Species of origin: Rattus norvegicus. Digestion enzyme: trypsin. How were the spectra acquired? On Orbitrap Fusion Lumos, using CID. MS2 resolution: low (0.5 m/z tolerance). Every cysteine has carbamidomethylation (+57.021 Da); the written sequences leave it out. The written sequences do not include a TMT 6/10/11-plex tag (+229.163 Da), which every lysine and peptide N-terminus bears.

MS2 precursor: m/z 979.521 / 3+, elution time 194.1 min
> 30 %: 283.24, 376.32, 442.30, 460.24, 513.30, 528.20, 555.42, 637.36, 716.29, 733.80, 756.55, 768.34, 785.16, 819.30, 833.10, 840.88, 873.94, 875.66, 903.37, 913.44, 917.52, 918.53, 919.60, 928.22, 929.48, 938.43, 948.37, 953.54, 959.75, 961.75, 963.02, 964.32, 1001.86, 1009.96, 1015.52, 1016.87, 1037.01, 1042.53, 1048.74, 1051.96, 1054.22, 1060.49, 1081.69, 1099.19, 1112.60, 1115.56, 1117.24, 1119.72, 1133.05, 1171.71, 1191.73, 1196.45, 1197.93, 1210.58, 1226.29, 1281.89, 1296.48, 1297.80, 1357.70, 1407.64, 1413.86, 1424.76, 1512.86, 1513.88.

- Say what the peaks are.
  - y2, 513.30
- y6, 1081.69
- y8, 1296.48
- b2, 442.30
- b8, 1171.71
- y13++, 819.30
- y5, 918.53
- b6, 913.44
- b11, 1413.86
- b12, 1512.86
- y1, 376.32
- y15++, 948.37
- b17++, 1009.96
- y10, 1424.76
- b7, 1042.53
- b3, 555.42
- y19++, 1191.73
- y21++, 1297.80

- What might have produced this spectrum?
  LVLWTAEEQGGVGASQYYELHK (very strong, 99%)